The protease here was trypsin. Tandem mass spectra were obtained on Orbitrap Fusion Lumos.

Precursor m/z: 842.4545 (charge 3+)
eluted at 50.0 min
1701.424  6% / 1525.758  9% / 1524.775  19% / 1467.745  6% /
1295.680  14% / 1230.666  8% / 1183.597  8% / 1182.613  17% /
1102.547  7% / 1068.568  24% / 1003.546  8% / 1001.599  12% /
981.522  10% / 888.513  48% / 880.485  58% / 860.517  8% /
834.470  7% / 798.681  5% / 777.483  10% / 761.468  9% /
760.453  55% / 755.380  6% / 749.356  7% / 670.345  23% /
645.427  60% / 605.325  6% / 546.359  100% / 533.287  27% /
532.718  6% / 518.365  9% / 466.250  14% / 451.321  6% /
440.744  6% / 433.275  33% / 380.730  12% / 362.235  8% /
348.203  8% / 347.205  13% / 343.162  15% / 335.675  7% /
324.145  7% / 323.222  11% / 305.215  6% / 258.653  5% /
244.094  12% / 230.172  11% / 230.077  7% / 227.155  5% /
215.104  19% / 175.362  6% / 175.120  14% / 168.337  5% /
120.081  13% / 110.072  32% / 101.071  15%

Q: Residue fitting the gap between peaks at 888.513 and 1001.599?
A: A residue mass of 113.084, that of leucine or isoleucine (L/I), matches the observed gap of 113.086.

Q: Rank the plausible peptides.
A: (+304.21)-GAIVDQLGGDLNSTPLHWATR
ID confidence: 99%
Competing matches: nothing close

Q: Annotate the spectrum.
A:
101.071 imm Q
110.072 imm H
175.120 y1
215.104 int. VD
230.077 int. GGD
244.094 int. DQ
305.215 whole tag
324.145 int. HW
335.675 y5 2+
343.162 int. VDQ
347.205 y3
348.203 int. PLH
362.235 b1
433.275 b2
440.744 y7 2+
518.365 a3
533.287 y4
546.359 b3
605.325 int. PLHWA
645.427 b4
670.345 y5
760.453 b5
860.517 a6
880.485 y7
888.513 b6
981.522 y8
1001.599 b7
1068.568 y9
1182.613 y10
1230.666 b10
1295.680 y11
1467.745 y13
1524.775 y14

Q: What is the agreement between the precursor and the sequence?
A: That is an error of +2.3 ppm, since the calculated m/z is 842.4526.

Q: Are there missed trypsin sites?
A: None were missed.

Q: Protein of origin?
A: Palmitoyltransferase ZDHHC17 (Zdhhc17, Q80TN5), residues 113 to 133.

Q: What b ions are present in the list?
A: b1, b2, b3, b4, b5, b6, b7 and b10.